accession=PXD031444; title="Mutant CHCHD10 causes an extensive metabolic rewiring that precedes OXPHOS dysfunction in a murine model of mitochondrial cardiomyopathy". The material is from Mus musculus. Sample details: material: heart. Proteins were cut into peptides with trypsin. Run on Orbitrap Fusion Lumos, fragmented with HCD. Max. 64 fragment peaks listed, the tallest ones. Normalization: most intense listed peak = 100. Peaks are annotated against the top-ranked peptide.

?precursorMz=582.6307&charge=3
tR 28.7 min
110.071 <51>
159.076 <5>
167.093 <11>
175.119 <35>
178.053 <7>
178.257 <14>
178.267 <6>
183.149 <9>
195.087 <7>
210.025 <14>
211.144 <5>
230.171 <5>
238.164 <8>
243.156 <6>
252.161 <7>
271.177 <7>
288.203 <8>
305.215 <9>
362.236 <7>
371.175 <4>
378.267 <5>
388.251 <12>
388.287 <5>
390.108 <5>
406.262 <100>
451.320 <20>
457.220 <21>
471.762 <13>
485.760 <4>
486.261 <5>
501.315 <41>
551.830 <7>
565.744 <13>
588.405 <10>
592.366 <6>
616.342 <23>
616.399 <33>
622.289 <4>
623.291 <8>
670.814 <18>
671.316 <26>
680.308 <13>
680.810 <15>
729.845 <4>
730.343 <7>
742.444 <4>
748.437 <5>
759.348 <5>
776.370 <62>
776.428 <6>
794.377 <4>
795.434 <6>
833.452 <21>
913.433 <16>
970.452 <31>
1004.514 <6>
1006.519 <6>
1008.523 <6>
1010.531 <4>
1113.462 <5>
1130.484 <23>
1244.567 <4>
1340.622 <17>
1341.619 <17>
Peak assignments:
immonium H: 110.071
internal GH-CO: 167.093
y1: 175.119
internal PL-CO: 183.149
internal GH: 195.087
internal PL: 211.144
y2-NH3: 271.177
y2: 288.203
whole tag: 305.215
internal PLC[Carbamidomethyl]: 371.175
a1: 378.267
internal C[Carbamidomethyl]N[Deamidated]N: 390.108
b1: 406.262
y7²⁺: 457.220
b6²⁺: 485.760
b6²⁺+i: 486.261
y4: 501.315
y9²⁺: 565.744
a3: 588.405
y5: 616.342
b3: 616.399
y10²⁺: 622.289
b8²⁺: 623.291
y11²⁺: 670.814
y11²⁺+i: 671.316
b9²⁺: 680.308
b9²⁺+i: 680.810
b10²⁺: 729.845
b10²⁺+i: 730.343
a4: 748.437
y6-NH3: 759.348
y6: 776.370
b4: 776.428
b5: 833.452
y7: 913.433
y8: 970.452
y9-NH3: 1113.462
y9: 1130.484
y11: 1340.622
y11+i: 1341.619
Match: [TMTpro]-TPLC[Carbamidomethyl]GHC[Carbamidomethyl]N[Deamidated]NVIR
Estimated probability: 0.98
Modifications: a TMTpro tag on the N-terminus, carbamidomethylation on C4, carbamidomethylation on C7 and deamidation on N8
Molecular formula: C66[13C]7H121N21[15N]2O22S2
Precursor mass error: +1.7 ppm
Cleavages seen: 11 of 11
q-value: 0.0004
Source protein: LIM domain-binding protein 3 (Ldb3, Q9JKS4)
Position in protein: 544-555
Species: Mus musculus
Order taken from the database: none